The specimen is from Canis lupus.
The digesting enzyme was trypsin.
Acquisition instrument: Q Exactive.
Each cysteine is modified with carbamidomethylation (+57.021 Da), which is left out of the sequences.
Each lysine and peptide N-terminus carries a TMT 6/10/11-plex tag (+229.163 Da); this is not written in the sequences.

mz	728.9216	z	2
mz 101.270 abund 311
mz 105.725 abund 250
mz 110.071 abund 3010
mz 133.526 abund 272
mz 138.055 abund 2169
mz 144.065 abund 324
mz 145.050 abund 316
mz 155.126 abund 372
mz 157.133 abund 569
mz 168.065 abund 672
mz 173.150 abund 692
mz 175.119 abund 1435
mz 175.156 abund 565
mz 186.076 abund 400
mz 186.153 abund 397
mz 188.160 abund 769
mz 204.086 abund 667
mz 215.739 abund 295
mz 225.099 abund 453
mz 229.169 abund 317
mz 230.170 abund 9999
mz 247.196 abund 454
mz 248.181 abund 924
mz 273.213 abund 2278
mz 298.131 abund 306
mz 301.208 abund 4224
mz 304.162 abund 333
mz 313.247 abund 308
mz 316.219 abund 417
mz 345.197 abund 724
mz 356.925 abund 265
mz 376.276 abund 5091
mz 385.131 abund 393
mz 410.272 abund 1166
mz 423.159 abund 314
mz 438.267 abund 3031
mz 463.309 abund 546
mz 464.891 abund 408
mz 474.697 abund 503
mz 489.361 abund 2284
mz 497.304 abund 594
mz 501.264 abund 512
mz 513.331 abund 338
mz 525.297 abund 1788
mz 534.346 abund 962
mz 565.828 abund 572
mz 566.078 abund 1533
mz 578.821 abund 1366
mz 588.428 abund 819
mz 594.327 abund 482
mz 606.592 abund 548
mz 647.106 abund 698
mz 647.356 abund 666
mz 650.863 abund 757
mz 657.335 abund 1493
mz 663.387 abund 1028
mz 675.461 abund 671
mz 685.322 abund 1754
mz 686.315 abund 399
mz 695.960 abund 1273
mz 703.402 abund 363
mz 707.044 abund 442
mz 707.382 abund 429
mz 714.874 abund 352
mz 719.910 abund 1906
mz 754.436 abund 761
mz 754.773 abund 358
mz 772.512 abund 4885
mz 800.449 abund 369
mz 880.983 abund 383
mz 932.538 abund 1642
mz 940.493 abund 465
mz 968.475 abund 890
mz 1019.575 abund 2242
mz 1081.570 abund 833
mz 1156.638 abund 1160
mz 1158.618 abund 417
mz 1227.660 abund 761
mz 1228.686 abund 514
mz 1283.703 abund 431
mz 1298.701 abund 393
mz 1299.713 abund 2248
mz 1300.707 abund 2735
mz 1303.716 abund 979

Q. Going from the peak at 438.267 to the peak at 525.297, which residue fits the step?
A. Gap of 87.030 observed, consistent with residue mass 87.032 for serine (S).

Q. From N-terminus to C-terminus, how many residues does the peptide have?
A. 9 amino acid residues.

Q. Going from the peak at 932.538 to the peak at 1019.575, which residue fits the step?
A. For a gap of 87.037, the match is serine (S), with residue mass 87.032.

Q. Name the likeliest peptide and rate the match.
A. AHSCPSVLK
P(correct): 0.99

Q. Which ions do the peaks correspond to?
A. 110.07 -> imm. H, 225.10 -> int(HS), 230.17 -> whole tag, 273.21 -> a1, 301.21 -> b1, 376.28 -> y1, 385.13 -> int(HSC), 410.27 -> a2, 438.27 -> b2, 489.36 -> y2, 497.30 -> a3, 525.30 -> b3, 578.82 -> y8^2+, 588.43 -> y3, 657.34 -> a4, 675.46 -> y4, 685.32 -> b4, 719.91 -> precursor-18^2+, 772.51 -> y5, 932.54 -> y6, 940.49 -> a7, 968.48 -> b7, 1019.58 -> y7, 1081.57 -> b8, 1156.64 -> y8

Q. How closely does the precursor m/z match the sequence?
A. m/z calculated: 728.9210. Resulting error: +0.9 ppm.

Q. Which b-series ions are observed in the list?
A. b1, b2, b3, b4, b7 and b8.

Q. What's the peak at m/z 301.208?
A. m/z 301.208, ion b1, the first residue (A), charge 1+.